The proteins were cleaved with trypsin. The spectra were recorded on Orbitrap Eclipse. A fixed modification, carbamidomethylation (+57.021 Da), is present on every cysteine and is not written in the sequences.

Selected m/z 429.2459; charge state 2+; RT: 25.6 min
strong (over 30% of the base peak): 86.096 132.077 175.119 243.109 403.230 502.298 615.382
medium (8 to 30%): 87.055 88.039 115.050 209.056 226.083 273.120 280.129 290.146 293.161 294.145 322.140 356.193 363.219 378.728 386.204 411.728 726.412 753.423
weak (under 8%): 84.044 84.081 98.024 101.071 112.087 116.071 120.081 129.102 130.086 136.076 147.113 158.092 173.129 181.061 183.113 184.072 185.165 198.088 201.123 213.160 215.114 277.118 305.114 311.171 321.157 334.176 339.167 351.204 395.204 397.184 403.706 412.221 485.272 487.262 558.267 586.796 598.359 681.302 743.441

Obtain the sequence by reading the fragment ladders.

The neutral mass of the precursor (m/z 429.2459, 2+) is 856.477 Da.

Here is the y series, read from the C-terminus and starting from water plus a proton (19.018):
y1 175.119: +156.101 = R
y2 290.146: +115.027 = D
y3 403.230: +113.084 = L/I
y4 502.298: +99.068 = V
y5 615.382: +113.084 = L/I
y6 743.441: +128.059 = Q
From the end of the y ladder to the whole peptide (MH+): 114.04 = N

b ladder (N-terminus first), start = proton (1.007):
b2 243.109: +242.102 = a gap (could be N + Q, in either order)
b3 356.193: +113.084 = L/I

Sequence matched: NQLVLDR (theoretical mass 856.477 Da). Caveat: nothing in these steps tells L from I.

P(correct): 99%
Ion assignments: immonium Q-NH3 at 84.044 | immonium L/I at 86.096 | a1 at 87.055 | immonium D at 88.039 | immonium Q at 101.071 | immonium R-NH3 at 112.087 | y1-NH3 at 158.092 | y1 at 175.119 | internal LV-CO at 185.165 | internal LV at 213.160 | a2 at 215.114 | b2-NH3 at 226.083 | b2 at 243.109 | y2-NH3 at 273.120 | y2 at 290.146 | b3-NH3 at 339.167 | b3 at 356.193 | y6-H2O^2 at 363.219 | y3-NH3 at 386.204 | y3 at 403.230 | y4-NH3 at 485.272 | y4 at 502.298 | y5-NH3 at 598.359 | y5 at 615.382 | y6-NH3 at 726.412 | y6 at 743.441